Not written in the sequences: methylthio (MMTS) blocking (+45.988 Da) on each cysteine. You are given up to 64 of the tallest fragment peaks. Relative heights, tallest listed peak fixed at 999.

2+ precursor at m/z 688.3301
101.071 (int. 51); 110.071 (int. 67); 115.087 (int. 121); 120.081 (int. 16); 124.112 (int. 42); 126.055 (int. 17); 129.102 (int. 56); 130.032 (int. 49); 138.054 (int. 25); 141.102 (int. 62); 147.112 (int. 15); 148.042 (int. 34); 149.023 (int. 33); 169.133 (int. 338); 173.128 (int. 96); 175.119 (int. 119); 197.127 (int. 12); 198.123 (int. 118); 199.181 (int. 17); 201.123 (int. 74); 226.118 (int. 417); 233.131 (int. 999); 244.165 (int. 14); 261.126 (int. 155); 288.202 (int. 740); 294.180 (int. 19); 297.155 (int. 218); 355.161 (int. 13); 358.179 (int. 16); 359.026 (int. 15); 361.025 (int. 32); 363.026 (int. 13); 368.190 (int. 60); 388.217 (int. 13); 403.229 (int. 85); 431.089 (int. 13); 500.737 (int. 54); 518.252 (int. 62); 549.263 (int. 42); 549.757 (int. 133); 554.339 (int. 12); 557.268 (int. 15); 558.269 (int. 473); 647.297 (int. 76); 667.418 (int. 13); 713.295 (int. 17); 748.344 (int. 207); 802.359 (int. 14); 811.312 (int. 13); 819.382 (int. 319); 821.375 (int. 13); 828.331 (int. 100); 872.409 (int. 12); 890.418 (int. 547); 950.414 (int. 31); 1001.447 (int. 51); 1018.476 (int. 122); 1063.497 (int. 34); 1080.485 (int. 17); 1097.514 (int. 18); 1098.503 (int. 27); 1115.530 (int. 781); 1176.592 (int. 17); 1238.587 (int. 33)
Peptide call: M(+15.99)LPQAATEDDIR (prob. 0.99)
Chemical formula: C56H94N16O22S; Theoretical neutral mass: 1374.6449 Da; Error: +0.5 ppm; Precursor neutral mass: 1374.646 Da
Interpreted peaks:
101.071 (int. 51) immonium Q; 110.071 (int. 67) unassigned; 115.087 (int. 121) unassigned; 120.081 (int. 16) unassigned; 124.112 (int. 42) unassigned; 126.055 (int. 17) unassigned; 129.102 (int. 56) unassigned; 130.032 (int. 49) unassigned; 138.054 (int. 25) unassigned; 141.102 (int. 62) unassigned; 147.112 (int. 15) unassigned; 148.042 (int. 34) unassigned; 149.023 (int. 33) unassigned; 169.133 (int. 338) unassigned; 173.128 (int. 96) unassigned; 175.119 (int. 119) y1; 197.127 (int. 12) b2-CH4SO; 198.123 (int. 118) int(PQ-CO); 199.181 (int. 17) unassigned; 201.123 (int. 74) unassigned; 226.118 (int. 417) int(PQ); 233.131 (int. 999) a2; 244.165 (int. 14) unassigned; 261.126 (int. 155) b2; 288.202 (int. 740) y2; 294.180 (int. 19) b3-CH4SO; 297.155 (int. 218) int(PQA); 355.161 (int. 13) unassigned; 358.179 (int. 16) b3; 359.026 (int. 15) unassigned; 361.025 (int. 32) unassigned; 363.026 (int. 13) unassigned; 368.190 (int. 60) int(PQAA); 388.217 (int. 13) unassigned; 403.229 (int. 85) y3; 431.089 (int. 13) unassigned; 500.737 (int. 54) y9-H2O++; 518.252 (int. 62) y4; 549.263 (int. 42) y10-H2O++; 549.757 (int. 133) y10-NH3++; 554.339 (int. 12) unassigned; 557.268 (int. 15) b5; 558.269 (int. 473) y10++; 647.297 (int. 76) y5; 667.418 (int. 13) unassigned; 713.295 (int. 17) unassigned; 748.344 (int. 207) y6; 802.359 (int. 14) y7-NH3; 811.312 (int. 13) unassigned; 819.382 (int. 319) y7; 821.375 (int. 13) unassigned; 828.331 (int. 100) unassigned; 872.409 (int. 12) y8-H2O; 890.418 (int. 547) y8; 950.414 (int. 31) unassigned; 1001.447 (int. 51) y9-NH3; 1018.476 (int. 122) y9; 1063.497 (int. 34) unassigned; 1080.485 (int. 17) unassigned; 1097.514 (int. 18) y10-H2O; 1098.503 (int. 27) y10-NH3; 1115.530 (int. 781) y10; 1176.592 (int. 17) unassigned; 1238.587 (int. 33) unassigned

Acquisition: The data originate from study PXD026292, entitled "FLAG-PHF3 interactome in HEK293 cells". The analysed material came from Homo sapiens. Sample conditions: strain: HEK293T; material: cells (anti-FLAG immunoprecipitate); treatment: empty vector control; time: 48 h after transfection; extract: glycine eluate, trypsin digest. Enzyme: trypsin. MS2 spectra: HCD, acquired on Q Exactive.